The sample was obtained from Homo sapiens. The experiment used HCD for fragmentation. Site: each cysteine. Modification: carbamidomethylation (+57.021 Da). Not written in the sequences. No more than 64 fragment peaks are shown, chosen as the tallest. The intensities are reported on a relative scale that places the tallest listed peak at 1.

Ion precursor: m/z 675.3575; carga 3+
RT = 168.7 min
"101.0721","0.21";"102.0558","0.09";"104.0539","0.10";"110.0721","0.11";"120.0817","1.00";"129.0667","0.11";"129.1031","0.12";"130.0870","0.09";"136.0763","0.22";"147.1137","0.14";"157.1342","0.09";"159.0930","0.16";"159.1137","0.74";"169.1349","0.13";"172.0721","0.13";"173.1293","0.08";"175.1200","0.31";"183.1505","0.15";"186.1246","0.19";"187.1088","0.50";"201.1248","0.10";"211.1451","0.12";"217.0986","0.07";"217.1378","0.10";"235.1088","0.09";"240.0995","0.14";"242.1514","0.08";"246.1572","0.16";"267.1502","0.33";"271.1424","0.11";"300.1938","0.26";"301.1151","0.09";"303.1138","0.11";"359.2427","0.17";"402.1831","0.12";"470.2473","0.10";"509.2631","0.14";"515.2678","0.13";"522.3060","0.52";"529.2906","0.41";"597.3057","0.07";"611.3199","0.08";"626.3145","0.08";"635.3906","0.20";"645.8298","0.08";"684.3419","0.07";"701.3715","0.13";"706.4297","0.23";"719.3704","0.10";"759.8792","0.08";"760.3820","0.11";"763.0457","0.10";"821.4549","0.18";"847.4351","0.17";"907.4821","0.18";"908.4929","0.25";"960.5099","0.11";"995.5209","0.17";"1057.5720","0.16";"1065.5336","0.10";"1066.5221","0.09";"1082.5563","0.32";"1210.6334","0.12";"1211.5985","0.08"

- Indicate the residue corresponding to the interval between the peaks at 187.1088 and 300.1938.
  Difference 113.0850, in line with leucine or isoleucine (L/I) (residue mass 113.0841).

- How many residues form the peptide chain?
  Length: 19 residues.

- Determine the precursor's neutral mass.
  The calculation (m/z − 1.00728) × 3 returns 2023.051 Da.

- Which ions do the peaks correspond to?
  175.1200 (y_1), 246.1572 (y_2), 359.2427 (y_3), 522.3060 (y_4), 635.3906 (y_5), 706.4297 (y_6), 821.4549 (y_7), 908.4929 (y_8), 995.5209 (y_9), 1082.5563 (y_10), 187.1088 (b_2), 300.1938 (b_3), 701.3715 (b_7), 1065.5336 (y_10-NH3), 960.5099 (y_18-NH3²⁺), 470.2473 (b_5-H2O), 684.3419 (b_7-NH3), 159.1137 (a_2), 172.0721 (int. GN), 242.1514 (int. LQ), 271.1424 (int. GNV), 303.1138 (int. MGN), 402.1831 (int. MGNV), 101.0721 (Q immonium), 104.0539 (M immonium), 136.0763 (Y immonium)

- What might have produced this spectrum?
  SVIMGNVLQSSSDAIYLAR (firm, 99%)

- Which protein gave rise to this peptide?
  3-ketoacyl-CoA thiolase, mitochondrial (ACAA2, P42765), residues 53 to 71.

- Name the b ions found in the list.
  b2, b3 and b7.